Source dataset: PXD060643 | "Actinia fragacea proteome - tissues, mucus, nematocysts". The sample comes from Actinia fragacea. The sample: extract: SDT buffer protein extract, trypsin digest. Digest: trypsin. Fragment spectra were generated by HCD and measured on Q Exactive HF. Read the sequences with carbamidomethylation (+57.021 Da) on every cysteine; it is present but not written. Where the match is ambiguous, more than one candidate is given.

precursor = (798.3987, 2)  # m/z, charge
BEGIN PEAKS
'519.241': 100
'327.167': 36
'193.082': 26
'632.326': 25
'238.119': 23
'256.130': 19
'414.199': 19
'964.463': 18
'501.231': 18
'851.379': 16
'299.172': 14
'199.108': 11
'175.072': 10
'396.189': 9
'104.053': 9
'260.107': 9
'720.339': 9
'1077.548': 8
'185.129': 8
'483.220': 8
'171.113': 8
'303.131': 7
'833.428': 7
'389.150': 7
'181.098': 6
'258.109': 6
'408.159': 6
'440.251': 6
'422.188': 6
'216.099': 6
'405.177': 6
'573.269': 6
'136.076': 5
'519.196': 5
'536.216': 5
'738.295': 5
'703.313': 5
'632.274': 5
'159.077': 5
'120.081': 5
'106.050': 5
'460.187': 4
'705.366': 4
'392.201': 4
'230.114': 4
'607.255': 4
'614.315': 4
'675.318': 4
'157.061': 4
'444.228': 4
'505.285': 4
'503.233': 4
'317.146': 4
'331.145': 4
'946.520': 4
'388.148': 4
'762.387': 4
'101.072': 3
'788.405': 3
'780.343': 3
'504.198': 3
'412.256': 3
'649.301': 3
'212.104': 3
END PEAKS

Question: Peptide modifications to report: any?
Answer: Nope.

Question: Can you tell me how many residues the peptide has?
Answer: The peptide has 15 residues.

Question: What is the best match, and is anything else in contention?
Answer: LAMQEFMLLPTGASS
Reliability: 0.99

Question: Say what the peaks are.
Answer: 101.072 Imm-Q; 104.053 Imm-M; 106.050 y1+; 120.081 Imm-F; 159.077 int. TG; 171.113 int. PT-CO; 175.072 y2-H2O+; 181.098 int. PT-H2O; 185.129 b2+; 193.082 y2+; 199.108 int. PT; 212.104 int. TGA-H2O; 216.099 int. GAS; 230.114 int. TGA; 238.119 int. PTG-H2O; 256.130 int. PTG; 258.109 int. QE; 260.107 int. MQ; 303.131 y4-H2O+; 317.146 int. TGAS; 327.167 int. PTGA; 331.145 int. AMQ; 389.150 int. MQE; 392.201 int. FML; 405.177 int. QEF; 408.159 int. EFM; 414.199 int. PTGAS; 422.188 y5+; 444.228 b4+; 460.187 int. AMQE; 501.231 y6-H2O+; 505.285 int. FMLL; 519.241 y6+; 536.216 int. MQEF; 573.269 b5+; 614.315 y7-H2O+; 632.326 y7+; 703.313 b6-NH3+; 720.339 b6+; 851.379 b7+; 964.463 b8+; 1077.548 b9+

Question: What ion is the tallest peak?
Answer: The ion y6+ accounts for m/z 519.241: the last 6 residues (PTGASS), charge 1+.

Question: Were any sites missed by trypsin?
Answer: No.

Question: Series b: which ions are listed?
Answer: b2, b4, b5, b6, b7, b8 and b9.

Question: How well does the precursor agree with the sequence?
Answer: m/z (calc) = 798.3940; error = +5.9 ppm.